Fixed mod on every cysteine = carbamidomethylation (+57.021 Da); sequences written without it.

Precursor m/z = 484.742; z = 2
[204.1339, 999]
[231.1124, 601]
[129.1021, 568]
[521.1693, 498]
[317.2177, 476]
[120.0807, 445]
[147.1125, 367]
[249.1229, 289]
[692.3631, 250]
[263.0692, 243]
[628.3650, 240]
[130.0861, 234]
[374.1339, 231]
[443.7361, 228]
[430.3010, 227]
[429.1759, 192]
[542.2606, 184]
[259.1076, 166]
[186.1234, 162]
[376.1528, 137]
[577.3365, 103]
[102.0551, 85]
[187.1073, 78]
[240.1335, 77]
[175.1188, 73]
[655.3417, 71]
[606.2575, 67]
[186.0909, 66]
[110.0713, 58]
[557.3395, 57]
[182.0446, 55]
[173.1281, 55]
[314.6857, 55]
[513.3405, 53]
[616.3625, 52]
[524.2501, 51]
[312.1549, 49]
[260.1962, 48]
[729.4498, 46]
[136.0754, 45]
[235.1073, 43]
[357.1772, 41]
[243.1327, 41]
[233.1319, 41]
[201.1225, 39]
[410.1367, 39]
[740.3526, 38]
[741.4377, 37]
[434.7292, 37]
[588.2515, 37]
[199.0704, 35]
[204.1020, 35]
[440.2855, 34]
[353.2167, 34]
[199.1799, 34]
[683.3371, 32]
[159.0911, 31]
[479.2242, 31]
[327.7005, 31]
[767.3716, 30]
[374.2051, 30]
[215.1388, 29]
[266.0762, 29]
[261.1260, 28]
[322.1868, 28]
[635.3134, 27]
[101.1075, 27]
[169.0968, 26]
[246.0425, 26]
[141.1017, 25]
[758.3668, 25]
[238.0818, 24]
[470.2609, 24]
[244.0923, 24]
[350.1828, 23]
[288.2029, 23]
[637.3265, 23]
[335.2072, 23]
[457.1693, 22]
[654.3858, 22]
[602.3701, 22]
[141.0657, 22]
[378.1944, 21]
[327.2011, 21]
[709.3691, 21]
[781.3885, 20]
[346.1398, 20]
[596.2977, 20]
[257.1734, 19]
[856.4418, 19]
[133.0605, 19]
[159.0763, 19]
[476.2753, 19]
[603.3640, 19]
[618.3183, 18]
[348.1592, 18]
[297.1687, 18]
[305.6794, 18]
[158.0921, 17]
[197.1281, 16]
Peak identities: 147.1125 is y1, 204.1339 is y2, 317.2177 is y3, 430.3010 is y4, 577.3365 is y5, 692.3631 is y6, 129.1021 is y1-H2O, 130.0861 is y1-NH3, 186.1234 is y2-H2O, 187.1073 is y2-NH3, 513.3405 is y5-CH4SO, 628.3650 is y6-CH4SO, 259.1076 is b2-H2O, 374.1339 is b3-H2O, 521.1693 is b4-H2O, 758.3668 is b7-CH4SO, 102.0551 is a1, 249.1229 is a2, 233.1319 is int(M[+15.9949]I-CO), 261.1260 is int(M[+15.9949]I), 263.0692 is int(DM[+15.9949]), 376.1528 is int(DM[+15.9949]I), 410.1367 is int(FDM[+15.9949]), 101.1075 is imm. K, 120.0807 is imm. F
Candidate: EFDM[+15.9949]ILGK
Conf.: 0.99
Monoisotopic mass: 967.4685 Da
Share of listed intensity explained: 63%
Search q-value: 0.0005
From protein: Nuclear pore complex protein Nup93 (NUP93, Q8N1F7)
Position in protein: 579-586
Neutral mass: 967.469 Da
Order taken from the database: E1-F2

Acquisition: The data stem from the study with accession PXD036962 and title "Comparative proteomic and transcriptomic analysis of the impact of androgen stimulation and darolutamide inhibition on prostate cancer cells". Sample source (organism): Homo sapiens. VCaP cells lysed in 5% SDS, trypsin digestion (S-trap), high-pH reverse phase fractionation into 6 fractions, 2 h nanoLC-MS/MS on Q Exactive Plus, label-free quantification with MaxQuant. Conditions of this sample: strain: VCaP; material: prostate cancer cell line. Digested with trypsin. The instrument was Q Exactive Plus, and the fragmentation method was HCD.